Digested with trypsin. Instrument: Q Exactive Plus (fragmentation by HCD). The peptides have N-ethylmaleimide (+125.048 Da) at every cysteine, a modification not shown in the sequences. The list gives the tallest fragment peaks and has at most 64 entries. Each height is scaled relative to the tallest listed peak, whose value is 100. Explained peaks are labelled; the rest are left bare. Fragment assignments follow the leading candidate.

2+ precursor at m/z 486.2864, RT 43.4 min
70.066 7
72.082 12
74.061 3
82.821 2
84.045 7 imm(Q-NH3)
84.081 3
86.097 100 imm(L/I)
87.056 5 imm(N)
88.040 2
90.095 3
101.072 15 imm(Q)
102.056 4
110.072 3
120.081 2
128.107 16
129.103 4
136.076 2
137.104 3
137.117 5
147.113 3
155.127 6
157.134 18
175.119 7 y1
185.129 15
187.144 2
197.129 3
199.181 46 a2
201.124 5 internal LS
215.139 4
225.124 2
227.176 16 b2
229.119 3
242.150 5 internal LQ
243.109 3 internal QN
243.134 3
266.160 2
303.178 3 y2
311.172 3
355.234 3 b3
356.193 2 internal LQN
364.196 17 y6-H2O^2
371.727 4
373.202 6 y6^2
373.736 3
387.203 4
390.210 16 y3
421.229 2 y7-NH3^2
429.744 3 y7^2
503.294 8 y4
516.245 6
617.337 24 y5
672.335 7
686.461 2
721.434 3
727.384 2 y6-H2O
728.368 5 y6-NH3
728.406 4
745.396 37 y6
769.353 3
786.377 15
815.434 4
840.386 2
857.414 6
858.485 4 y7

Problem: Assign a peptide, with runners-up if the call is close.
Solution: LLQNLSQR - 99%

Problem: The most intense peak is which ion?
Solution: The annotation at m/z 86.097 is imm(L/I), which stands for the immonium ion of leucine or isoleucine.

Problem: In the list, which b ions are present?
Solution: b2 and b3.

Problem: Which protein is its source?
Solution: Uncharacterized protein, isoform D (CG14308, Q9VE69), residues 143 to 150 (shared; other genes: 1).

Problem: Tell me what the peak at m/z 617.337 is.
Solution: The ion observed at m/z 617.337 is y5. It represents the last 5 residues (NLSQR), charge 1+.